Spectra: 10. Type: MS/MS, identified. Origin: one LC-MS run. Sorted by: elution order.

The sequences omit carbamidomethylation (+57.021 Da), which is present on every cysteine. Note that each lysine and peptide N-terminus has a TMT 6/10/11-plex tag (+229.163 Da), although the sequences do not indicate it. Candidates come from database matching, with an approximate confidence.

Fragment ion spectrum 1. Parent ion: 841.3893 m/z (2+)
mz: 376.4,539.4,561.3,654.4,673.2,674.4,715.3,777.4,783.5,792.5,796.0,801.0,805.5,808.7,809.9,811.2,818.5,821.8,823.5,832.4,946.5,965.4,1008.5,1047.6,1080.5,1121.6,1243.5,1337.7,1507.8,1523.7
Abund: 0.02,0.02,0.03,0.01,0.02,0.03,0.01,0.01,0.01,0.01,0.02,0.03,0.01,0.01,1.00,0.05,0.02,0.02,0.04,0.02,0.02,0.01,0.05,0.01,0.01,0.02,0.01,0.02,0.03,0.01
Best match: DSELPTCSCLDR (90%)
Error: -0.6 ppm; Explained intensity: 12%; Cleavages seen: 4 of 11; From protein: Methylcytosine dioxygenase TET1 (TET1, Q8NFU7); Observed mass: 1680.764 Da; Order not fixed by the main ion series: S2-E3, P5-D11
What each peak is: 1008.5 is y8+, 674.4 is b4+, 1507.8 is b11+, 561.3 is b3+, 832.4 is prec-H2O++, 1337.7 is y11+

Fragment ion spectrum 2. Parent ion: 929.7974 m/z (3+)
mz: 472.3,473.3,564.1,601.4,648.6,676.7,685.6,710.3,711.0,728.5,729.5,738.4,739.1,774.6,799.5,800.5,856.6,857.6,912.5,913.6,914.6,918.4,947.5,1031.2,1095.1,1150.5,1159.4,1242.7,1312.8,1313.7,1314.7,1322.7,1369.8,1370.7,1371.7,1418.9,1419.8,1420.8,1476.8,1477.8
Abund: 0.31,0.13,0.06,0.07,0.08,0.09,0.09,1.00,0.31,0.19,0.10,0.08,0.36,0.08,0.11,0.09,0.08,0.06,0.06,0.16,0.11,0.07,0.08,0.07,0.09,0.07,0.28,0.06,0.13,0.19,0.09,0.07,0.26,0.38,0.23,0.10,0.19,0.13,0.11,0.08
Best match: AEGAAVAGGPGSSAGPPPPSAEAAEPEAR (90%)
Error: +1.1 ppm; Explained intensity: 46%; Cleavages seen: 8 of 28; From protein: Period circadian protein homolog 1 (PER1, O15534); Observed mass: 2786.370 Da; Order not fixed by the main ion series: A1-V6, P10-A14, P16-A24, P26-R29
What each peak is: 710.3 is y14++, 472.3 is y4+, 1369.8 is b15+, 728.5 is b6+, 913.6 is b9+, 473.3 is y4+ isotope, 1312.8 is b14+, 914.6 is b9+ isotope, 799.5 is b7+, 729.5 is b6+ isotope, 1418.9 is y14+, 685.6 is b15++, 738.4 is y15++, 856.6 is b8+, 601.4 is y5+

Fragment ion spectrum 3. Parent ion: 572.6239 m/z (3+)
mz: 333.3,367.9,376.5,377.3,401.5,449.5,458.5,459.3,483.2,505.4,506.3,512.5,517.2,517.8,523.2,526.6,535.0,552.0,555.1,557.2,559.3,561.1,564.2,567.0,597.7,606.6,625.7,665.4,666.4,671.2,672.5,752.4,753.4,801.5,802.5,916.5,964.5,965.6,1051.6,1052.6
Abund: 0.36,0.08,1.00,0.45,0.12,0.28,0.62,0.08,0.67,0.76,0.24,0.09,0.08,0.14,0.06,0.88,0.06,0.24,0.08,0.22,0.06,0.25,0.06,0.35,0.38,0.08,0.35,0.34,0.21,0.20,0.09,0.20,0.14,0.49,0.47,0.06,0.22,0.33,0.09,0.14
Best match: AEELEYSCEK (99%)
Error: +0.5 ppm; Explained intensity: 64%; Cleavages seen: 7 of 9; From protein: Ubiquitin carboxyl-terminal hydrolase 37 (USP37, Q86T82); Observed mass: 1714.850 Da; Order not fixed by the main ion series: A1-E3
What each peak is: 376.5 is y1+, 526.6 is b7++, 505.4 is y2+, 483.2 is b6++, 458.5 is y5++, 801.5 is b5+, 333.3 is y3++, 567.0 is prec-H2O+++, 665.4 is y3+, 449.5 is y5-H2O++, 506.3 is y2+ isotope, 964.5 is b6+, 752.4 is y4+, 671.2 is b9++, 401.5 is b5++, 1051.6 is b7+, 672.5 is b4+, 606.6 is b8++, 559.3 is b3+, 523.2 is y6++

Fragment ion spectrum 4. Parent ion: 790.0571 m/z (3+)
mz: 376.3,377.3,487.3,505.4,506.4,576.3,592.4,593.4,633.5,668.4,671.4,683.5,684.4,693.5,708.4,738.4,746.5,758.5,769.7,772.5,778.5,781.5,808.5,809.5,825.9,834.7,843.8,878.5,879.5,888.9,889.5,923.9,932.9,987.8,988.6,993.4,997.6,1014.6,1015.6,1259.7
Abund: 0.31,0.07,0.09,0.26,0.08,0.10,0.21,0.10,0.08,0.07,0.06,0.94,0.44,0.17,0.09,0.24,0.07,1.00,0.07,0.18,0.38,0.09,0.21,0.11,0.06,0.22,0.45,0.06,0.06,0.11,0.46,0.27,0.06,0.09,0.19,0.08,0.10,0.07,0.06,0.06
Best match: AADPVPSFDESSQDTSEK (90%)
Error: +0.5 ppm; Explained intensity: 46%; Cleavages seen: 8 of 17; From protein: ATPase family AAA domain-containing protein 5 (ATAD5, Q96QE3); Observed mass: 2367.149 Da; Order not fixed by the main ion series: A1-D3, P4-V5, P6-F8, D9-Q13
What each peak is: 683.5 is b5+, 843.8 is y13++, 684.4 is b5+ isotope, 376.3 is y1+, 505.4 is y2+, 592.4 is y3+, 808.5 is y5+, 693.5 is y4+, 809.5 is y5+ isotope, 888.9 is b15++, 593.4 is y3+ isotope, 487.3 is b3+, 506.4 is y2+ isotope, 377.3 is y1+ isotope, 1014.6 is b8+

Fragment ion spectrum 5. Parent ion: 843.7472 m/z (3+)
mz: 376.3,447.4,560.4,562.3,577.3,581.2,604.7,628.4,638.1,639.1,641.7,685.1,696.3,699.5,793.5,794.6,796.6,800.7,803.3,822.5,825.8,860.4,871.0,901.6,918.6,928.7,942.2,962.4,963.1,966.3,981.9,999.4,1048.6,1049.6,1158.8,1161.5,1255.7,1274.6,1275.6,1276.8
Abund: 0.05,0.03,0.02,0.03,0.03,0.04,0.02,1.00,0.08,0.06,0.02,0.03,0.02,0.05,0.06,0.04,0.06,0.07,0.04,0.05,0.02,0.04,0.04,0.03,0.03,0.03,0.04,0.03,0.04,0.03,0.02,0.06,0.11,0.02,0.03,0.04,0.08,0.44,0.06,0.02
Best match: MDTPEDQDLPPCPEDIAK (99%)
Error: +0.7 ppm; Explained intensity: 67%; Cleavages seen: 11 of 17; From protein: Cip1-interacting zinc finger protein (CIZ1, Q9ULV3); Observed mass: 2528.220 Da; Order not fixed by the main ion series: M1-T3, Q7-D8, P11-C12, P13-D15
What each peak is: 628.4 is y9++, 1274.6 is b9+, 1255.7 is y9+, 638.1 is b9++, 1275.6 is b9+ isotope, 376.3 is y1+, 803.3 is b5+, 1161.5 is b8+, 901.6 is y6+, 447.4 is y2+, 928.7 is y14++, 577.3 is b3+, 918.6 is b6+, 1158.8 is y8+, 685.1 is y10++, 560.4 is y3+

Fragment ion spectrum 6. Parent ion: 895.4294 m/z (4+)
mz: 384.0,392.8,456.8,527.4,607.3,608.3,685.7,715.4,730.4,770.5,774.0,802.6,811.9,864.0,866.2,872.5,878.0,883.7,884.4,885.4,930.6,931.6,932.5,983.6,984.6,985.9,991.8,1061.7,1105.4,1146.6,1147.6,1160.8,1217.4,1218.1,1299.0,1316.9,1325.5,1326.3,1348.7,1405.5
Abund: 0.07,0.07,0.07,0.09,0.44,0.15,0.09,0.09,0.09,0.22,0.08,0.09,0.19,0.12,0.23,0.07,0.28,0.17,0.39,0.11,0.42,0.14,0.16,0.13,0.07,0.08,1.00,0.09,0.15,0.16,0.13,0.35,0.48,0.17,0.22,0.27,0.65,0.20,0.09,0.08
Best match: SPISTSQPTNQSMDDTREDIYVNYPTFSR (90%)
Error: +1.4 ppm; Explained intensity: 59%; Cleavages seen: 12 of 28; From protein: CD226 antigen (CD226, Q15762); Observed mass: 3577.688 Da; Order not fixed by the main ion series: S1-I3, S4-T5, P8-Q11, M13-D19, P25-R29
What each peak is: 1325.5 is y22++, 1217.4 is b20++, 607.3 is y5+, 930.6 is b7+, 884.4 is y7+, 1160.8 is b19++, 770.5 is y6+, 1299.0 is b21++, 883.7 is y22+++, 1146.6 is y9+, 608.3 is y5+ isotope, 1105.4 is y18++, 931.6 is b7+ isotope, 983.6 is y8+, 1147.6 is y9+ isotope, 885.4 is y7+ isotope, 1061.7 is y17++, 527.4 is b3+, 715.4 is b5+, 802.6 is b6+, 1405.5 is b23++, 984.6 is y8+ isotope

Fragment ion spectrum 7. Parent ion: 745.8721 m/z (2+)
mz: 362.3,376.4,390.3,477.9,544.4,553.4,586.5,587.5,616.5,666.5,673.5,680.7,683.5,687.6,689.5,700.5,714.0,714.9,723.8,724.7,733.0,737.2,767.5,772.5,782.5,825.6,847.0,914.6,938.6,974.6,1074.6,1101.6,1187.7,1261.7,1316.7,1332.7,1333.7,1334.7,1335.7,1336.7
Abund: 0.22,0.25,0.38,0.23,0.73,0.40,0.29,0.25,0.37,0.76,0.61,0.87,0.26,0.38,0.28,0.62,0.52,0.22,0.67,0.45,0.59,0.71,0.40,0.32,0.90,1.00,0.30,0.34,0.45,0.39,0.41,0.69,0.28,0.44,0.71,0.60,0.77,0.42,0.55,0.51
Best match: CYITFCLER (99%)
Error: +2.4 ppm; Explained intensity: 35%; Cleavages seen: 8 of 8; From protein: U3 small nucleolar RNA-associated protein 6 homolog (UTP6, Q9NYH9); Observed mass: 1489.730 Da; Order not fixed by the main ion series: none
What each peak is: 825.6 is y6+, 666.5 is b3+, 737.2 is prec-H2O++, 1316.7 is b8+, 1101.6 is y8+, 938.6 is y7+, 1074.6 is b6+, 767.5 is b4+, 553.4 is b2+, 390.3 is b1+, 914.6 is b5+, 1187.7 is b7+, 362.3 is a1+

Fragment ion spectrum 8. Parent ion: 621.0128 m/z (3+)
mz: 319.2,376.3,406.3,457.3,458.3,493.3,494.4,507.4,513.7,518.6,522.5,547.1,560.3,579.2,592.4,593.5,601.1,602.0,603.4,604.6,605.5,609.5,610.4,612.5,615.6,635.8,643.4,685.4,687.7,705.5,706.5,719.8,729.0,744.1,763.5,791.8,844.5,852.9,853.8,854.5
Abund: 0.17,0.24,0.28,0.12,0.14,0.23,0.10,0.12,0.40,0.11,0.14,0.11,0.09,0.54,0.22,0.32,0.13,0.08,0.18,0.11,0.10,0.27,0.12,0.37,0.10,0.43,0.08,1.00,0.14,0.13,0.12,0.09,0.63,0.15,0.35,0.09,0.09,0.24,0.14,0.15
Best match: DNTSPISVILVSSGSR (90%)
Error: +0.5 ppm; Explained intensity: 27%; Cleavages seen: 7 of 15; From protein: GATOR1 complex protein NPRL3 (NPRL3, Q12980); Observed mass: 1860.017 Da; Order not fixed by the main ion series: D1-T3, S4-V8, G14-R16
What each peak is: 579.2 is b9++, 635.8 is b10++, 406.3 is y4+, 493.3 is y5+, 592.4 is y6+, 319.2 is y3+, 522.5 is b8++, 705.5 is y7+, 494.4 is y5+ isotope, 560.3 is b3+

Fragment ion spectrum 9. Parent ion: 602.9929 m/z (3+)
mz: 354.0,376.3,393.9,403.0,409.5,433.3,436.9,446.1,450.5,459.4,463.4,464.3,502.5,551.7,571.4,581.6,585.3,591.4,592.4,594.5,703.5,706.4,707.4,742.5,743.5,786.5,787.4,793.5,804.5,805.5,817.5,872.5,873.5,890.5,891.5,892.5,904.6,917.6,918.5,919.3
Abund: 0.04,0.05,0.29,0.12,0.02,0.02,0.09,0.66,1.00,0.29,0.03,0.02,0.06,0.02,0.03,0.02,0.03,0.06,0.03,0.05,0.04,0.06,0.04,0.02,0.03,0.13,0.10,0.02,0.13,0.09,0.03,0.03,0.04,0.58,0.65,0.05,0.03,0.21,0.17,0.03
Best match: DGLGMTLPSPSFTVR (90%)
Error: +1.1 ppm; Explained intensity: 63%; Cleavages seen: 4 of 14; From protein: Histone lysine demethylase PHF8 (PHF8, Q9UPP1); Observed mass: 1805.957 Da; Order not fixed by the main ion series: D1-T6, P10-R15
What each peak is: 450.5 is b7-H2O++, 446.1 is y8++, 890.5 is y8+, 459.4 is b7++, 917.6 is b7+, 786.5 is b6-H2O+, 804.5 is b6+, 403.0 is b6++, 436.9 is y8-H2O++, 502.5 is y9++, 706.4 is y6+, 873.5 is y8-NH3+, 872.5 is y8-H2O+, 793.5 is y7+

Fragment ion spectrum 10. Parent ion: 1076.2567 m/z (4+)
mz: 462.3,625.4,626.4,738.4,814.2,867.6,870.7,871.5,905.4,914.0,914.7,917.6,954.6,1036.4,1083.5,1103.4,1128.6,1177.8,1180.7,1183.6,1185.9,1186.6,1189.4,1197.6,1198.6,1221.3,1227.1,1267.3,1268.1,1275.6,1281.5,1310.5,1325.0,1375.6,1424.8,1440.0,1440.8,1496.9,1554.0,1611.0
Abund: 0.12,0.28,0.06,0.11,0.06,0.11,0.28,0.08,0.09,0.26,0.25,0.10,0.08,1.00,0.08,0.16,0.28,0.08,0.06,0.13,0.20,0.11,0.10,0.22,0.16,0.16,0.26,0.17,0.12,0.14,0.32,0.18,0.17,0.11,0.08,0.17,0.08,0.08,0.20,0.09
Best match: TSPLTSPTNCSHGGLSPSMLDYDTENLNSEEIYSSLR (90%)
Error: +0.8 ppm; Explained intensity: 48%; Cleavages seen: 14 of 36; Observed mass: 4300.998 Da; Order not fixed by the main ion series: T1-N9, C10-G14, P17-D21, D23-E25, S29-E30, S34-R37
What each peak is: 1128.6 is b9+, 870.7 is b15++, 625.4 is y5+, 914.0 is b16++, 1197.6 is y10+, 1185.9 is b21++, 1310.5 is y11+, 1267.3 is b22++, 1440.0 is b25++, 1325.0 is b23++ or y36+++, 1198.6 is y10+ isotope, 462.3 is y4+, 867.6 is y7+, 1375.6 is b11+ or b24++, 738.4 is y6+, 1496.9 is b26++, 1083.5 is y9+, 1424.8 is y12+, 1180.7 is y10-NH3+, 626.4 is y5+ isotope, 814.2 is b14++

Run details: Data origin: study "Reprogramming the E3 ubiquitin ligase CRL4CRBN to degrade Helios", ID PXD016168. The sample was prepared from Homo sapiens. The sample: run type: fraction series; strain: Jurkat; material: cells; health: T-cell acute lymphoblastic leukemia cell line; time: 4 hours; tmt channels: vehicle (DMSO) x3, ALV1 1 µM, ALV2 1 µM; fraction: 14. The digest was prepared with trypsin. The measurements used Orbitrap Fusion Lumos as the mass spectrometer and CID for fragmentation. Fragment masses are of low resolution, good to about 0.5 m/z.